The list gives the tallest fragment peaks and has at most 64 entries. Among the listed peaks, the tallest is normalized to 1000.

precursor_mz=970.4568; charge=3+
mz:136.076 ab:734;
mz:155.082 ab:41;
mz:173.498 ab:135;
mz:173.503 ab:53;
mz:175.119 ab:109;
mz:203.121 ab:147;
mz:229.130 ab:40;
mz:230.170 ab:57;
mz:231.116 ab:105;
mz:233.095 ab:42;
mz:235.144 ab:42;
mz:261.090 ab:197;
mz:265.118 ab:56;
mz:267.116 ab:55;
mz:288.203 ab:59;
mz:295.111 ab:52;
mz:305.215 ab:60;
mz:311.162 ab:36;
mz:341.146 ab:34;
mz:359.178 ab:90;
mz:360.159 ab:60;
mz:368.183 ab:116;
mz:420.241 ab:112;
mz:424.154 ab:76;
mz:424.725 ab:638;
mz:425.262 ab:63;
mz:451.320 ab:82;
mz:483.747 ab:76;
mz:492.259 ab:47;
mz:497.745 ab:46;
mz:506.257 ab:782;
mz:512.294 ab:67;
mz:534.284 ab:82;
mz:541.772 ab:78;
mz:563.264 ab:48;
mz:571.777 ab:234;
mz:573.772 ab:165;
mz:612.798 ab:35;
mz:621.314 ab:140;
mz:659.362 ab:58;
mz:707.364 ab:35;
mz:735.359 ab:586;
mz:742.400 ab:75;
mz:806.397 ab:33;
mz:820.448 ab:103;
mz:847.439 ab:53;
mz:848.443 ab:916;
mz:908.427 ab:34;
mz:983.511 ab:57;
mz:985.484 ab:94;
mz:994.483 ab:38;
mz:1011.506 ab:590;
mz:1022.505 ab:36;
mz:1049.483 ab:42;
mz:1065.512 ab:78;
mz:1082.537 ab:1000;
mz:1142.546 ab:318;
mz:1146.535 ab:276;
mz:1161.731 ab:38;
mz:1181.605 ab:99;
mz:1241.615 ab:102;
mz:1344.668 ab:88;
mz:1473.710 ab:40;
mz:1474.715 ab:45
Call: [+304.2071]-DNSNLYMVMEYVPGGEM[+15.9949]FSHLR 99%
PTMs: a TMTpro tag on the N-terminus and oxidation on M17
Chemical formula: C121[13C]7H194N30[15N]2O39S3
Matched intensity: 71%
Cleavages seen: 16 of 21
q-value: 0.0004
Matched peaks: y(1) +R at 175.119 | y(2) +L at 288.203 | y(3) +H at 425.262 | y(4) +S at 512.294 | y(5) +F at 659.362 | y(6) +M[+15.9949] at 806.397 | y(9) +GGE at 1049.483 | y(10) +P at 1146.535 | y(10)(2+) at 573.772 | b(1) +[+304.2071]-D at 420.241 | b(2) +N at 534.284 | b(3) +S at 621.314 | b(4) +N at 735.359 | b(5) +L at 848.443 | b(6) +Y at 1011.506 | b(7) +M at 1142.546 | b(8) +V at 1241.615 | y(6)-CH4SO at 742.400 | y(9)-CH4SO at 985.484 | y(10)-CH4SO at 1082.537 | y(10)-CH4SO(2+) at 541.772 | y(11)-CH4SO at 1181.605 | y(12)-CH4SO at 1344.668 | y(13)-CH4SO at 1473.710 | b(6)-NH3 at 994.483 | a(4) at 707.364 | a(5) at 820.448 | a(6) at 983.511 | internal PG at 155.082 | internal MV-CO at 203.121 | internal MV at 231.116 | internal ME-CO at 233.095 | internal ME at 261.090 | internal YM-CO at 267.116 | internal YM at 295.111 | internal PGGE at 341.146 | internal VME at 360.159 | internal MEY at 424.154 | immonium Y at 136.076 | intact tag at 305.215 | y(13)-CH4SO+i at 1474.715

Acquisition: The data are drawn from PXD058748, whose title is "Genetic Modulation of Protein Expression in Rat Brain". The sample under study is from Rattus norvegicus. Sample conditions: material: whole brain. Enzyme used for proteolysis: trypsin. Precursors were fragmented using HCD; instrument: Orbitrap Fusion.